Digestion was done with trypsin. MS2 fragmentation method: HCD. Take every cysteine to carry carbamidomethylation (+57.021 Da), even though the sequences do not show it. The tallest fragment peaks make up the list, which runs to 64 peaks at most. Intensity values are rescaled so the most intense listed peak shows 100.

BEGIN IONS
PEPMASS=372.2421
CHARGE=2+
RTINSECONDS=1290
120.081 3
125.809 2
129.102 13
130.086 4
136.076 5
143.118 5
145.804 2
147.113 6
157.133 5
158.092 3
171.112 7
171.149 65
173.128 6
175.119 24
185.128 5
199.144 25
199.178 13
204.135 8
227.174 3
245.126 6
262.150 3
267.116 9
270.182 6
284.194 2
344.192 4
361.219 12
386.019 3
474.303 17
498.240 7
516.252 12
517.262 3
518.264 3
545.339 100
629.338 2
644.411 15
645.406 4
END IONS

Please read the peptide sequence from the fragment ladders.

Precursor m/z = 372.2421, charge = 2+, neutral mass = 742.470 Da.

From a start of water plus a proton (19.018), the y ions read from the C-terminal end:
y1 175.119: +156.101 = R
y2 262.150: +87.031 = S
y3 361.219: +99.069 = V
y4 474.303: +113.084 = L/I
y5 545.339: +71.036 = A
y6 644.411: +99.072 = V
What remains between the final y ion and the whole peptide (MH+)? 99.07 = V

From the N-terminus, the b series, with one proton (1.007) as its origin:
b2 199.144: +198.137 = possibly V + V
b3 270.182: +71.038 = A

This spectrum was matched to VVAIVSR, which has a computed mass of 742.470 Da. These steps cannot tell L from I.

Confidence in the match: 99%
Peak identities: 175.119 y1+ | 262.150 y2+ | 361.219 y3+ | 474.303 y4+ | 545.339 y5+ | 644.411 y6+ | 199.144 b2+ | 270.182 b3+ | 158.092 y1-NH3+ | 245.126 y2-NH3+ | 344.192 y3-NH3+ | 171.149 a2+ | 143.118 internal VA-CO | 157.133 internal AI-CO | 171.112 internal VA | 185.128 internal AI | 284.194 internal VAI